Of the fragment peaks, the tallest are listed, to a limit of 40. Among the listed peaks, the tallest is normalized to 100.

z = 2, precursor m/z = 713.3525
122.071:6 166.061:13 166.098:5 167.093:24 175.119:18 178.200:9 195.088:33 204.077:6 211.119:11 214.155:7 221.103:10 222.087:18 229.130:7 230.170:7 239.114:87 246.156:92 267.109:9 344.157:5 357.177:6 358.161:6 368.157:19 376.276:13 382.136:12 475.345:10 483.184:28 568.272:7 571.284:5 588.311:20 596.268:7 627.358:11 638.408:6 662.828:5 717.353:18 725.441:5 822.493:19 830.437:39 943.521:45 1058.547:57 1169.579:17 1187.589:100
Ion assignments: 175.119: y1, 246.156: y2, 588.311: y5, 717.353: y6, 830.437: y7, 943.521: y8, 1058.547: y9, 1187.589: y10, 662.828: y11^2+, 239.114: b2, 368.157: b3, 483.184: b4, 596.268: b5, 229.130: y2-NH3, 344.157: y3-NH3, 571.284: y5-NH3, 1169.579: y10-H2O, 221.103: b2-H2O, 211.119: a2, 568.272: a5, 267.109: int HE, 357.177: int LEN, 358.161: int EDI, 382.136: int HED
Putative peptide: THEDILENLDAR - confident
Modified residues: none
Molecular formula: C59H96N18O23
Monoisotopic mass: 1424.6896 Da
Precursor error: +0.6 ppm
Share of listed intensity explained: 77%
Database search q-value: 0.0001
From protein: 3-mercaptopyruvate sulfurtransferase (Mpst, Q99J99)
Taxon: Mus musculus
Measured neutral mass: 1424.690 Da
Order taken from the database: N8-D10

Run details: The analysed material came from Mus musculus. The sample: run type: fraction series; material: liver; genotype: Hlcs floxed; time: 24 h fasted; tmt mix: eGFP-injected control and iCre-injected Hlcs liver knockout; fraction: 19. The digest was prepared with trypsin. The measurements used Orbitrap Fusion Lumos as the mass spectrometer and HCD for fragmentation.